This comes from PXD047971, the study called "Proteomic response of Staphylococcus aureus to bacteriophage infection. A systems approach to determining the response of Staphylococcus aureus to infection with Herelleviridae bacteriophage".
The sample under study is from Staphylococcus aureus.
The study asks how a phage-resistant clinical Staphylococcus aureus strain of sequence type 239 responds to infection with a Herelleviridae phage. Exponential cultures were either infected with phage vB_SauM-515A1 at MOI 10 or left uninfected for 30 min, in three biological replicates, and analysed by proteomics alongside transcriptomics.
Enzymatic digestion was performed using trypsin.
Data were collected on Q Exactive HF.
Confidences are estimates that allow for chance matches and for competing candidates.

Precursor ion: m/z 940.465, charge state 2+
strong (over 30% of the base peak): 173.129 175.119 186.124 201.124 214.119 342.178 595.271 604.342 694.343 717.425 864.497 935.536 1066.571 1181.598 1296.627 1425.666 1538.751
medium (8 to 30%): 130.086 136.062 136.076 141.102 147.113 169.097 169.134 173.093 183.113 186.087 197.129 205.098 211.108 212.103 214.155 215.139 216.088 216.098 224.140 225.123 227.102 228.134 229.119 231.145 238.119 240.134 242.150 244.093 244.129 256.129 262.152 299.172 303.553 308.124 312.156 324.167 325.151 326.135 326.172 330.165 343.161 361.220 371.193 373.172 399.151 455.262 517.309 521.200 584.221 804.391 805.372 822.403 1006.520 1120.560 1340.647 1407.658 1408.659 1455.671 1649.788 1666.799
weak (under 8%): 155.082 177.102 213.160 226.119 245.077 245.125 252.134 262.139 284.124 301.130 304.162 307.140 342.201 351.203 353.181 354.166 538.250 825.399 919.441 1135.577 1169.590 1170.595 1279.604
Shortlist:
#1 NVQLEDDMAFLSGVVSR (0.99)
PTMs: none; Elemental formula: C80H130N22O28S; Calculated monoisotopic mass: 1878.9146 Da; Explained intensity: 60%; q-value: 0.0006; Source protein: Probable manganese-dependent inorganic pyrophosphatase (ppaC, P65752); Position in protein: 279-295; Neutral mass: 1878.915 Da; Cleavage: one end was not made by the enzyme
Annotated peaks: a2 (186.124) | int(LS-CO) (173.129) | int(LS) (201.124) | b3 (342.178) | y13 (1425.666) | y9 (935.536) | y8 (864.497) | y10 (1066.571) | y12 (1296.627) | y6 (604.342) | y14 (1538.751) | b2 (214.119) | y7 (717.425) | y11 (1181.598) | y1 (175.119) | y5 (517.309) | int(VQ) (228.134) | int(QL) (242.150) | y3 (361.220) | int(LS-H2O) (183.113) | int(QL-CO) (214.155) | y15 (1666.799) | y15-NH3 (1649.788) | y13-H2O iso1 (1408.659) | b3-NH3 (325.151) | int(QLE) (371.193) | int(SGV) (244.129) | b4 (455.262) | y13-H2O (1407.658) | y2 (262.152) | b3-H2O (324.167) | y15-NH3 2+ (825.399) | int(QLE-H2O) (353.181) | int(ED) (245.077) | y2-NH3 (245.125) | y12-NH3 (1279.604) | int(SGV-H2O) (226.119)